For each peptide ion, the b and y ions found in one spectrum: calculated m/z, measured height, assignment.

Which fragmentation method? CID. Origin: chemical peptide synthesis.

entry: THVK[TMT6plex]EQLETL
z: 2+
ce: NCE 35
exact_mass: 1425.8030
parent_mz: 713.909
mz: [233.150, 239.114, 338.182, 412.745, 475.276, 476.774, 533.316, 597.838, 603.335, 648.361, 663.385, 695.440, 732.377, 824.483, 952.541, 1065.625, 1089.635, 1188.704, 1194.668]
intensity: [10, 60, 70, 10, 20, 170, 470, 1000, 30, 480, 20, 190, 10, 90, 90, 50, 120, 100, 10]
ann: ["y(2)", "b(2)", "b(3)", "b(5)++", "y(4)", "b(6)++", "b(7)++", "b(8)++", "y(5)", "b(9)++", "y(9)++", "b(4)", "y(6)", "b(5)", "b(6)", "b(7)", "y(7)", "y(8)", "b(8)"]

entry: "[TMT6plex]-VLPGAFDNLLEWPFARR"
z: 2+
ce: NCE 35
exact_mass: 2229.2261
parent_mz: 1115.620
mz: [329.239, 442.323, 596.397, 646.378, 651.359, 667.434, 782.407, 814.502, 832.458, 846.436, 894.963, 929.529, 951.505, 961.500, 1028.564, 1043.572, 1074.584, 1156.656, 1187.668, 1269.740, 1301.711, 1398.783, 1416.738, 1563.807, 1584.862, 1634.844, 1788.918, 1900.021, 1902.002]
intensity: [90, 310, 60, 40, 100, 70, 20, 80, 310, 30, 260, 1000, 140, 30, 410, 90, 60, 80, 30, 80, 680, 400, 30, 20, 90, 20, 60, 20, 20]
ann: ["b(1)", "b(2)", "b(4)", "y(5)", "y(10)++", "b(5)", "y(12)++", "b(6)", "y(6)", "y(14)++", "y(15)++", "b(7)", "y(16)++", "y(7)", "b(16)++", "b(8)", "y(8)", "b(9)", "y(9)", "b(10)", "y(10)", "b(11)", "y(11)", "y(12)", "b(12)", "y(13)", "y(15)", "b(15)", "y(16)"]

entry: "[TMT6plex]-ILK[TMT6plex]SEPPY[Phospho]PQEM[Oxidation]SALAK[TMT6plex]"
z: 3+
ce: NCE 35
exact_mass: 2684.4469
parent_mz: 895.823
mz: [343.254, 376.276, 407.302, 447.313, 450.818, 456.338, 515.339, 560.397, 561.805, 563.865, 610.331, 612.392, 631.434, 718.466, 731.846, 733.907, 780.373, 782.433, 813.596, 828.899, 846.462, 865.501, 900.628, 910.984, 984.501, 994.544, 1028.017, 1029.671, 1063.536, 1115.565, 1120.078, 1122.603, 1126.724, 1155.596, 1172.107, 1219.655, 1462.685, 1466.806, 1559.738, 1656.791]
intensity: [50, 120, 50, 130, 80, 30, 710, 120, 30, 80, 170, 20, 80, 130, 20, 350, 80, 30, 80, 1000, 300, 130, 30, 70, 80, 50, 20, 910, 30, 40, 100, 30, 30, 190, 30, 180, 10, 100, 30, 150]
ann: ["b(1)", "y(1)", "b(3)++", "y(2)", "b(4)++", "b(2)", "b(5)++", "y(3)", "y(8)++", "b(6)++", "y(9)++", "b(7)++", "y(4)", "y(5)", "y(10)++", "b(8)++", "y(11)++", "b(9)++", "b(3)", "y(12)++", "b(10)++", "y(6)", "b(4)", "b(11)++", "b(12)++", "y(7)", "b(13)++", "b(5)", "b(14)++", "y(15)++", "b(15)++", "y(8)", "b(6)", "b(16)++", "y(16)++", "y(9)", "y(10)", "b(8)", "y(11)", "y(12)"]

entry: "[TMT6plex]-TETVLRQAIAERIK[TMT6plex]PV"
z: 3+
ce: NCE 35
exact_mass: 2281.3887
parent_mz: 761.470
mz: [331.218, 421.295, 460.260, 465.285, 485.816, 521.335, 529.314, 561.308, 564.832, 572.397, 577.877, 613.395, 621.374, 656.893, 660.377, 677.424, 685.481, 721.414, 773.461, 799.465, 812.017, 841.582, 856.007, 861.551, 912.075, 929.562, 970.625, 976.596, 1034.636, 1041.662, 1057.620, 1128.657, 1154.746, 1225.783, 1241.741, 1312.779, 1353.842, 1441.821]
intensity: [100, 300, 333, 333, 33, 100, 133, 233, 133, 266, 67, 167, 266, 566, 467, 233, 533, 400, 200, 500, 133, 400, 133, 167, 1000, 167, 133, 433, 333, 467, 67, 33, 67, 133, 67, 33, 200, 233]
ann: ["b(1)", "y(5)++", "b(2)", "b(6)++", "y(6)++", "y(7)++", "b(7)++", "b(3)", "b(8)++", "y(3)", "y(8)++", "y(9)++", "b(9)++", "b(10)++", "b(4)", "y(10)++", "y(4)", "b(11)++", "b(5)", "b(12)++", "y(12)++", "y(5)", "b(13)++", "y(13)++", "y(14)++", "b(6)", "y(6)", "y(15)++", "b(14)++", "y(7)", "b(7)", "b(8)", "y(8)", "y(9)", "b(9)", "b(10)", "y(10)", "b(11)"]

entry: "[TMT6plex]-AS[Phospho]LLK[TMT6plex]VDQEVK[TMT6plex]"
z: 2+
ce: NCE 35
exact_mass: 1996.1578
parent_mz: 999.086
mz: [301.207, 376.276, 468.206, 473.774, 475.344, 526.320, 575.854, 581.290, 604.387, 633.367, 652.403, 694.374, 697.396, 708.945, 732.445, 761.918, 765.487, 811.452, 847.472, 848.986, 946.541, 1051.632, 1150.700, 1265.727, 1303.799, 1393.786, 1416.883, 1522.828, 1529.967, 1621.897, 1696.965]
intensity: [40, 410, 20, 40, 460, 20, 30, 30, 70, 10, 30, 40, 50, 60, 1000, 30, 430, 530, 310, 250, 270, 120, 110, 470, 220, 20, 100, 80, 100, 80, 10]
ann: ["b(1)", "y(1)", "b(2)", "y(6)++", "y(2)", "b(5)++", "b(6)++", "b(3)", "y(3)", "b(7)++", "y(7)++", "b(4)", "b(8)++", "y(8)++", "y(4)", "b(9)++", "y(9)++", "b(10)++", "y(5)", "y(10)++", "y(6)", "b(5)", "b(6)", "b(7)", "y(7)", "b(8)", "y(8)", "b(9)", "y(9)", "b(10)", "y(10)"]

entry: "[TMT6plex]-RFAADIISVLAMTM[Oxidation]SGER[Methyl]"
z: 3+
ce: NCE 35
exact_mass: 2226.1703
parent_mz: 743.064
mz: [302.692, 318.177, 375.199, 386.271, 395.724, 452.266, 456.699, 462.231, 508.808, 513.241, 533.340, 552.324, 562.776, 601.858, 604.377, 606.292, 609.266, 658.400, 662.834, 675.414, 693.919, 710.314, 719.376, 759.439, 776.889, 790.441, 809.963, 812.408, 841.354, 847.926, 883.481, 903.525, 912.391, 921.460, 926.997, 955.508, 1016.609, 1020.029, 1025.475, 1103.641, 1124.544, 1202.709, 1211.576, 1315.794, 1386.831, 1437.744]
intensity: [40, 10, 40, 20, 170, 40, 30, 80, 80, 110, 30, 170, 30, 400, 50, 30, 310, 830, 40, 80, 1000, 370, 150, 250, 20, 30, 270, 20, 310, 30, 150, 40, 320, 10, 190, 90, 50, 50, 160, 20, 10, 50, 30, 20, 10, 20]
ann: ["b(3)++", "y(2)", "y(3)", "b(1)", "b(5)++", "b(6)++", "y(8)++", "y(4)", "b(7)++", "y(9)++", "b(2)", "b(8)++", "y(10)++", "b(9)++", "b(3)", "y(11)++", "y(5)", "b(10)++", "y(12)++", "b(4)", "b(11)++", "y(6)", "y(13)++", "b(12)++", "y(14)++", "b(5)", "b(13)++", "y(15)++", "y(7)", "y(16)++", "b(14)++", "b(6)", "y(8)", "y(17)++", "b(15)++", "b(16)++", "b(7)", "b(17)++", "y(9)", "b(8)", "y(10)", "b(9)", "y(11)", "b(10)", "b(11)", "y(13)"]

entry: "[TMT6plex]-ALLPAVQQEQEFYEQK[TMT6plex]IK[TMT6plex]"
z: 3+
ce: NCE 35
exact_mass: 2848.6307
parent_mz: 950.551
mz: [301.207, 376.276, 414.291, 423.812, 487.842, 489.360, 527.375, 552.363, 624.428, 633.895, 695.465, 707.429, 771.950, 794.534, 835.980, 846.618, 900.501, 922.592, 964.530, 974.676, 1028.559, 1050.651, 1078.094, 1103.719, 1113.612, 1162.139, 1179.693, 1181.146, 1218.681, 1237.688, 1266.782, 1275.223, 1307.752, 1413.851, 1436.795, 1542.893, 1583.863, 1670.952, 1746.926, 1799.994, 1875.969]
intensity: [94, 281, 234, 31, 47, 109, 359, 31, 31, 31, 125, 109, 109, 141, 109, 156, 156, 609, 47, 94, 78, 62, 62, 109, 62, 1000, 62, 125, 156, 94, 109, 78, 31, 78, 31, 47, 31, 62, 31, 16, 31]
ann: ["b(1)", "y(1)", "b(2)", "y(3)++", "y(4)++", "y(2)", "b(3)", "y(5)++", "b(4)", "y(6)++", "b(5)", "y(7)++", "y(8)++", "b(6)", "y(9)++", "y(3)", "y(10)++", "b(7)", "y(11)++", "y(4)", "y(12)++", "b(8)", "y(13)++", "y(5)", "y(14)++", "y(15)++", "b(9)", "b(16)++", "y(16)++", "b(17)++", "y(6)", "y(17)++", "b(10)", "y(7)", "b(11)", "y(8)", "b(12)", "y(9)", "b(13)", "y(10)", "b(14)"]

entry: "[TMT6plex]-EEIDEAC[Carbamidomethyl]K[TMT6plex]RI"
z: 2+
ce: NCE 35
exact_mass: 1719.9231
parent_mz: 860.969
mz: [359.213, 438.768, 488.255, 503.289, 560.803, 601.339, 617.345, 645.461, 681.866, 716.366, 717.371, 795.422, 805.492, 845.409, 876.529, 916.446, 1005.571, 1076.477, 1120.598, 1233.682, 1362.725]
intensity: [100, 20, 170, 110, 80, 90, 100, 70, 200, 1000, 150, 450, 180, 230, 150, 50, 660, 20, 130, 110, 80]
ann: ["b(1)", "y(5)++", "b(2)", "y(6)++", "y(7)++", "b(3)", "y(8)++", "y(3)", "y(9)++", "b(4)", "b(8)++", "b(9)++", "y(4)", "b(5)", "y(5)", "b(6)", "y(6)", "b(7)", "y(7)", "y(8)", "y(9)"]